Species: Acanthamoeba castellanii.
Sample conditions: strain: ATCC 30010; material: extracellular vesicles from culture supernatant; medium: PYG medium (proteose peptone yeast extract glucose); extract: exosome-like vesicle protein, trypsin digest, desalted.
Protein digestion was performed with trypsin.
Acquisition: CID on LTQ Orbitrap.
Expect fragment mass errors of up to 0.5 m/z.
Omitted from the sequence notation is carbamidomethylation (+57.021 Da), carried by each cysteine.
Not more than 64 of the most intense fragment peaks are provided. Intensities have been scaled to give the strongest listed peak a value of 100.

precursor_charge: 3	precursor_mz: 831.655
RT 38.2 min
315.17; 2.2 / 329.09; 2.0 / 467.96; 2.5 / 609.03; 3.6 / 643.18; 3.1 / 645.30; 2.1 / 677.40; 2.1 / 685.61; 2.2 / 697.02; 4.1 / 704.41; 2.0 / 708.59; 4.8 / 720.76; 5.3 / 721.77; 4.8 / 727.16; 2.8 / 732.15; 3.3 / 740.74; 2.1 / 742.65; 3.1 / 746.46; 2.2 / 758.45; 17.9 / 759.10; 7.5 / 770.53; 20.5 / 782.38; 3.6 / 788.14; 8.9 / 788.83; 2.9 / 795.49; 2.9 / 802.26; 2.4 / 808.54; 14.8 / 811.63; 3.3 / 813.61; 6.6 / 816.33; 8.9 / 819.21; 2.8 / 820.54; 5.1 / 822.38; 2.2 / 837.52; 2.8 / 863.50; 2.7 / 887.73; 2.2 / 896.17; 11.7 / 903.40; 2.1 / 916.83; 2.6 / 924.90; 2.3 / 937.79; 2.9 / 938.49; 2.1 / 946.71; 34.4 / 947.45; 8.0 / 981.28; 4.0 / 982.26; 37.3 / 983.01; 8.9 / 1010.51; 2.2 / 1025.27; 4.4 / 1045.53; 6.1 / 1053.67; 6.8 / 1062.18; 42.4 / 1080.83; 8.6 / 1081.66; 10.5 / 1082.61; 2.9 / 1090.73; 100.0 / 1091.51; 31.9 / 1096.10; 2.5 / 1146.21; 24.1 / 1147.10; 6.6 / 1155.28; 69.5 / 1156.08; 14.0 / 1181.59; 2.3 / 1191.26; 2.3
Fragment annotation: 645.30 y6+; 782.38 y7+; 896.17 y14++; 946.71 y15++; 982.26 y16++; 1062.18 y17++; 1090.73 y18++; 1155.28 y19++; 770.53 y19+++; 863.50 b8+; 1010.51 b9+; 924.90 b15++; 1181.59 b20++; 788.14 b20+++; 758.45 b19-H2O+++; 1081.66 y18-H2O++ or b18++; 1146.21 b19++ or y19-H2O++
Match: ALEGCATCFCEDHCHGPCQAL
Estimated confidence: confident
Intensity explained: 63% | Cleavages seen: 11 of 20 | Observed mass: 2491.943 Da | Specificity: one end was not made by the enzyme